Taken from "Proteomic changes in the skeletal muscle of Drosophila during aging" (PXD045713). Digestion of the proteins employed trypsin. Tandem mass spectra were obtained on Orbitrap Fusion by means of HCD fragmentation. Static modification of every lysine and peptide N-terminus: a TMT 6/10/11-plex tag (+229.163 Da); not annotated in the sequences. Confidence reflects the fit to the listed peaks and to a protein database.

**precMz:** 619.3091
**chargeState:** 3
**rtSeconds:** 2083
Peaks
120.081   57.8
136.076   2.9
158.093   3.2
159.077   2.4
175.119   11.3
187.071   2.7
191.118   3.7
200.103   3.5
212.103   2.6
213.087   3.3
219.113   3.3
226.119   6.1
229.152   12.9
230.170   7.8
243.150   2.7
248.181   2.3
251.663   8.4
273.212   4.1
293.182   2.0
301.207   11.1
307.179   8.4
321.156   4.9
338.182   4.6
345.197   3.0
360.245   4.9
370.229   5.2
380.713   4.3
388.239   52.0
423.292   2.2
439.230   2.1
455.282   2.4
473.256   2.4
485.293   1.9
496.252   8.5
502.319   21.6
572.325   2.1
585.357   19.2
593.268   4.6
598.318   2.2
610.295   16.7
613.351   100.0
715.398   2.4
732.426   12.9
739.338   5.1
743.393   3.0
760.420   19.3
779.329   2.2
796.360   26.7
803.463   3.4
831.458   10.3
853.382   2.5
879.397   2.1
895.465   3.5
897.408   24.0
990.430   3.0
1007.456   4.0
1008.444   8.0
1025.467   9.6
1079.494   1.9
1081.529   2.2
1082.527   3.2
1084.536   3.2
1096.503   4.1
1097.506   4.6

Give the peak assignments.
imm F at 120.081; imm Y at 136.076; y1-NH3 at 158.093; internal TG at 159.077; y1 at 175.119; internal GE at 187.071; internal FA-CO at 191.118; internal AQ at 200.103; internal FA at 219.113; internal PQ at 226.119; tag ion at 230.170; a1 at 273.212; b1 at 301.207; y2-NH3 at 321.156; y2 at 338.182; a2 at 360.245; b2-H2O at 370.229; b2 at 388.239; y3 at 439.230; b3 at 485.293; y4 at 496.252; a4 at 585.357; y5-NH3 at 593.268; y5 at 610.295; b4 at 613.351; a5 at 732.426; y6 at 739.338; b5-NH3 at 743.393; b5 at 760.420; y7-NH3 at 779.329; y7 at 796.360; a6 at 803.463; b6 at 831.458; y8-H2O at 879.397; y8 at 897.408; y9-H2O at 1007.456; y9-NH3 at 1008.444; y9 at 1025.467; y10 at 1096.503; y10 M+1 at 1097.506

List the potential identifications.
ASPQFAQTGENGTYR
Match probability: 99%

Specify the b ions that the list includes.
b1, b2, b3, b4, b5 and b6.